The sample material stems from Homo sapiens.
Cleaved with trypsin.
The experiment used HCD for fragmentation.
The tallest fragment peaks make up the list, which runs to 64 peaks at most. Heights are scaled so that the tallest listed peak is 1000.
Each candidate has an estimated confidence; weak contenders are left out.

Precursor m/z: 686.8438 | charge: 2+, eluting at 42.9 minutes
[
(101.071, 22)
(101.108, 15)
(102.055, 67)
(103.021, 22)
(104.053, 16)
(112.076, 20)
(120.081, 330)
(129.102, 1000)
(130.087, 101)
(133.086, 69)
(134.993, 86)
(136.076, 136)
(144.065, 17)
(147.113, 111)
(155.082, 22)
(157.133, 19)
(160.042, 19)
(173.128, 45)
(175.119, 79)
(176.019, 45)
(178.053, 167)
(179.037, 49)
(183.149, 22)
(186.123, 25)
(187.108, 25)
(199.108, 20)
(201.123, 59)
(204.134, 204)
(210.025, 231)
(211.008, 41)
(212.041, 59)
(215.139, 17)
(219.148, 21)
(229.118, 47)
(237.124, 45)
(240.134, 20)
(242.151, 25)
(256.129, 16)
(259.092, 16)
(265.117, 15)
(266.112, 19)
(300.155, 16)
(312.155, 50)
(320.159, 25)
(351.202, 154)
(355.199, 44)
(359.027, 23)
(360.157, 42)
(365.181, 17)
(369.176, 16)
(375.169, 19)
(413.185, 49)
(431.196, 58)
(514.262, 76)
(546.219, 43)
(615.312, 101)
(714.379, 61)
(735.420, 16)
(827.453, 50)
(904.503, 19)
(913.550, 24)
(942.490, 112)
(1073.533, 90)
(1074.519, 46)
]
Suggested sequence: (ac)-EKMDLVTYFGK - 99%
Formula: C63H97N13O19S | Explained intensity: 63% | Cleavages seen: 9 of 10 | Taxon: Homo sapiens | Observed mass: 1371.673 Da | Stretches of unproven order: E1-K2
Labelled peaks:
[
(101.071, 22) <n/a>
(101.108, 15) <imm. K>
(102.055, 67) <imm. E>
(103.021, 22) <n/a>
(104.053, 16) <imm. M>
(112.076, 20) <n/a>
(120.081, 330) <imm. F>
(129.102, 1000) <y1-H2O>
(130.087, 101) <y1-NH3>
(133.086, 69) <n/a>
(134.993, 86) <n/a>
(136.076, 136) <imm. Y>
(144.065, 17) <a1>
(147.113, 111) <y1>
(155.082, 22) <n/a>
(157.133, 19) <n/a>
(160.042, 19) <n/a>
(173.128, 45) <n/a>
(175.119, 79) <n/a>
(176.019, 45) <n/a>
(178.053, 167) <n/a>
(179.037, 49) <n/a>
(183.149, 22) <n/a>
(186.123, 25) <y2-H2O>
(187.108, 25) <y2-NH3>
(199.108, 20) <n/a>
(201.123, 59) <n/a>
(204.134, 204) <y2>
(210.025, 231) <n/a>
(211.008, 41) <n/a>
(212.041, 59) <n/a>
(215.139, 17) <n/a>
(219.148, 21) <n/a>
(229.118, 47) <n/a>
(237.124, 45) <n/a>
(240.134, 20) <n/a>
(242.151, 25) <n/a>
(256.129, 16) <n/a>
(259.092, 16) <n/a>
(265.117, 15) <n/a>
(266.112, 19) <n/a>
(300.155, 16) <b2>
(312.155, 50) <n/a>
(320.159, 25) <n/a>
(351.202, 154) <y3>
(355.199, 44) <n/a>
(359.027, 23) <n/a>
(360.157, 42) <internal-MDL>
(365.181, 17) <n/a>
(369.176, 16) <n/a>
(375.169, 19) <internal-KMD>
(413.185, 49) <b3-H2O>
(431.196, 58) <b3>
(514.262, 76) <y4>
(546.219, 43) <b4>
(615.312, 101) <y5>
(714.379, 61) <y6>
(735.420, 16) <n/a>
(827.453, 50) <n/a>
(904.503, 19) <n/a>
(913.550, 24) <n/a>
(942.490, 112) <y8>
(1073.533, 90) <y9>
(1074.519, 46) <n/a>
]